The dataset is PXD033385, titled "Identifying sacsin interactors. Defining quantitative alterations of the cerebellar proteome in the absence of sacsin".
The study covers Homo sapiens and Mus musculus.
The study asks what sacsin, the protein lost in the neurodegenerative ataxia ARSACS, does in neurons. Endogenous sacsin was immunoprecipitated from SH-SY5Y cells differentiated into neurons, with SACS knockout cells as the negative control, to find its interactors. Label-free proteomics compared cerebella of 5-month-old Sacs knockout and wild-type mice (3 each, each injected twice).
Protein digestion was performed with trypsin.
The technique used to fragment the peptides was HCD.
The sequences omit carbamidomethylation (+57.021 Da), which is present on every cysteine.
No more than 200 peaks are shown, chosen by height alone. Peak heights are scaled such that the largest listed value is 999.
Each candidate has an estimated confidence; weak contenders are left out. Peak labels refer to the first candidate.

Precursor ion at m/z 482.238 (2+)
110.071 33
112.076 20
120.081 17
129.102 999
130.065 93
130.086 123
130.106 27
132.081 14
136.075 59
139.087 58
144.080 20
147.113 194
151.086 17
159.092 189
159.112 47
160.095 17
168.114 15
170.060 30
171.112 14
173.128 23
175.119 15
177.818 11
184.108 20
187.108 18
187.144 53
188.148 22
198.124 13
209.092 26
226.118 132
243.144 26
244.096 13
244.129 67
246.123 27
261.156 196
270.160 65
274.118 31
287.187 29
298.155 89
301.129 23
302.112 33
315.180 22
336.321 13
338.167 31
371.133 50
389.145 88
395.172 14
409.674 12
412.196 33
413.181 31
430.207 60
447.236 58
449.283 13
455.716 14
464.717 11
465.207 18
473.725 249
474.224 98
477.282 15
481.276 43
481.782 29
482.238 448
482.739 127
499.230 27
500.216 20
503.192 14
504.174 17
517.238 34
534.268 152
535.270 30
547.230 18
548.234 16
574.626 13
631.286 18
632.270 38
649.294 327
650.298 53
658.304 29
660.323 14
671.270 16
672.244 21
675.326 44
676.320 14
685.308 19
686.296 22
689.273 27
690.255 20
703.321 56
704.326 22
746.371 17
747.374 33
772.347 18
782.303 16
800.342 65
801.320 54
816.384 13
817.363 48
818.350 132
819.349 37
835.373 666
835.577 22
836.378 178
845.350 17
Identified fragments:
m/z 147.113: y1 +K
m/z 261.156: y2 +N
m/z 447.236: y3 +W
m/z 534.268: y4 +S
m/z 649.294: y5 +D
m/z 835.373: y6 +W
m/z 315.180: b2 +KW
m/z 430.207: b3 +D
m/z 517.238: b4 +S
m/z 703.321: b5 +W
m/z 817.363: b6 +N
m/z 129.102: y1-H2O
m/z 130.086: y1-NH3
m/z 243.144: y2-H2O
m/z 244.129: y2-NH3
m/z 631.286: y5-H2O
m/z 632.270: y5-NH3
m/z 818.350: y6-NH3
m/z 409.674: y6-NH3^2
m/z 298.155: b2-NH3
m/z 412.196: b3-H2O
m/z 413.181: b3-NH3
m/z 499.230: b4-H2O
m/z 500.216: b4-NH3
m/z 685.308: b5-H2O
m/z 686.296: b5-NH3
m/z 800.342: b6-NH3
m/z 287.187: a2
m/z 675.326: a5
m/z 473.725: p-NH3^2
m/z 482.238: p^2
m/z 246.123: internal-SW-CO
m/z 274.118: internal-SW
m/z 301.129: internal-WN
m/z 302.112: internal-WD
m/z 371.133: internal-WDS-H2O
m/z 389.145: internal-WDS
m/z 503.192: internal-DSWN
m/z 159.092: imm W
m/z 130.106: y1-H2O isotope
m/z 160.095: imm W isotope
m/z 474.224: p-NH3^2 isotope
m/z 482.739: p^2 isotope
m/z 535.270: y4 isotope
m/z 650.298: y5 isotope
m/z 704.326: b5 isotope
m/z 819.349: y6-NH3 isotope
m/z 836.378: y6 isotope
Best candidate: KWDSWNK (confidence 99%)
Mods: none; Formula: C45H62N12O12; Intensity explained: 79%; Bonds covered: 6 of 6; Protein: Acyl-CoA-binding protein (Dbi, P31786); Neutral mass: 962.461 Da; Order taken from the database: none